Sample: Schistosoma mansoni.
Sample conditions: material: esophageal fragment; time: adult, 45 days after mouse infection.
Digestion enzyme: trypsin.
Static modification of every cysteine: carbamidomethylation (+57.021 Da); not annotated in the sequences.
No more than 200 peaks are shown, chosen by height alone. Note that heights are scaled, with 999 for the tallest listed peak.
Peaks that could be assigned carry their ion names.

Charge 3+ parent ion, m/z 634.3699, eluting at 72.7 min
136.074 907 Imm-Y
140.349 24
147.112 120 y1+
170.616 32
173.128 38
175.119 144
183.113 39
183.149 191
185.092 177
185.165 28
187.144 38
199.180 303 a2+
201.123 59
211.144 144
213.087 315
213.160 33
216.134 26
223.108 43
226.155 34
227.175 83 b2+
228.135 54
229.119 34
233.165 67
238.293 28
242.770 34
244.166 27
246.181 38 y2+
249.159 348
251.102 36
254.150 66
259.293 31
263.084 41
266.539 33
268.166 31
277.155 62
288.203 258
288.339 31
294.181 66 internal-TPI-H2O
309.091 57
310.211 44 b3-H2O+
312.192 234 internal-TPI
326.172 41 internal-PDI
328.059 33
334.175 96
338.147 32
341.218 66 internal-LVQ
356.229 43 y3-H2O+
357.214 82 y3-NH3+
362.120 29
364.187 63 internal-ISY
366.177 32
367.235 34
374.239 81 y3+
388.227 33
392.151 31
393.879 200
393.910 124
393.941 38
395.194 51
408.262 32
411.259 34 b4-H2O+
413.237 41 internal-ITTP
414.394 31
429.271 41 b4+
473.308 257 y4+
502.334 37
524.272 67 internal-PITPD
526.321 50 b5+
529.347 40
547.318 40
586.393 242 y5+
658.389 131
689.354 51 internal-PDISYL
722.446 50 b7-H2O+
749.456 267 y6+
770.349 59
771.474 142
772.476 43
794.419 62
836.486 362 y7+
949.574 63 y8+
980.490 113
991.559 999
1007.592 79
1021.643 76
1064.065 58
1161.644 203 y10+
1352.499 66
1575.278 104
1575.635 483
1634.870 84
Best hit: LITTPITPDISYLVQVK
Probability: 99%
Elemental formula: C89H149N19O26 | Precursor mass error: -2.2 ppm | Matched intensity: 39% | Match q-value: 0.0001 | Observed mass: 1900.088 Da | Order not fixed by the main ion series: I6-T7, P8-D9